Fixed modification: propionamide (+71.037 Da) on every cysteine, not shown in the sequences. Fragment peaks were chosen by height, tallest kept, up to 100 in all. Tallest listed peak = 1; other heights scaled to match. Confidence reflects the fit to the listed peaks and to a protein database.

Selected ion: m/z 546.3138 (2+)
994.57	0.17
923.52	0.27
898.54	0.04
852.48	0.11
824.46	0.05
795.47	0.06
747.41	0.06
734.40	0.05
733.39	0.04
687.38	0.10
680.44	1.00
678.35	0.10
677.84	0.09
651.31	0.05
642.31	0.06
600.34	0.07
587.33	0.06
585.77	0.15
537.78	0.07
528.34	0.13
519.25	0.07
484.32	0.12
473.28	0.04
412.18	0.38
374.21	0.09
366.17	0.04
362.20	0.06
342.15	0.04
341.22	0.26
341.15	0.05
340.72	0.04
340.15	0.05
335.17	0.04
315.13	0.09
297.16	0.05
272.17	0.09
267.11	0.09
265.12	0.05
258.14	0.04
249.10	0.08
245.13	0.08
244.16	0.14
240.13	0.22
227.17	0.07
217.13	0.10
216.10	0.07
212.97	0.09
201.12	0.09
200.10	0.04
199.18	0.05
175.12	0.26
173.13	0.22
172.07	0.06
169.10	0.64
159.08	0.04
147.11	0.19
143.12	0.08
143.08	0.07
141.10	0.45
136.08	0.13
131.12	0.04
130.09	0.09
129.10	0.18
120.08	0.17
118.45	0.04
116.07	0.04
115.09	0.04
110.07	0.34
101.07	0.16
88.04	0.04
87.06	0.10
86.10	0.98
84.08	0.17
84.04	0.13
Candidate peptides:
1. PAAGDPVPLVR (65%)
2. PAAGDPVPIVR (30%)
Observed mass: 1090.613 Da
Identified fragments under the best match:
175.12	y1
484.32	y4
680.44	y6
340.72	y6 2+
795.47	y7
852.48	y8
923.52	y9
994.57	y10
169.10	b2
240.13	b3
297.16	b4
412.18	b5
141.10	a2
115.09	int(AA-CO)
143.08	int(AA)
200.10	int(AAG)
315.13	int(AAGD)
86.10	imm L/I
88.04	imm D

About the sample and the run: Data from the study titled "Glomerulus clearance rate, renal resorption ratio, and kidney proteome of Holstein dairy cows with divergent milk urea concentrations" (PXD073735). The analysed material came from Bos taurus. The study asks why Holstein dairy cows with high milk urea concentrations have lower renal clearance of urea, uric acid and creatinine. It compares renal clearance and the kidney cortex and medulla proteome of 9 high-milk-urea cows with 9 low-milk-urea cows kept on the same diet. Conditions of this sample: strain: German Holstein; material: kidney cortex and medulla; medium: total mixed ration, 15% crude protein. Digested with trypsin. Instrument = Q Exactive HF.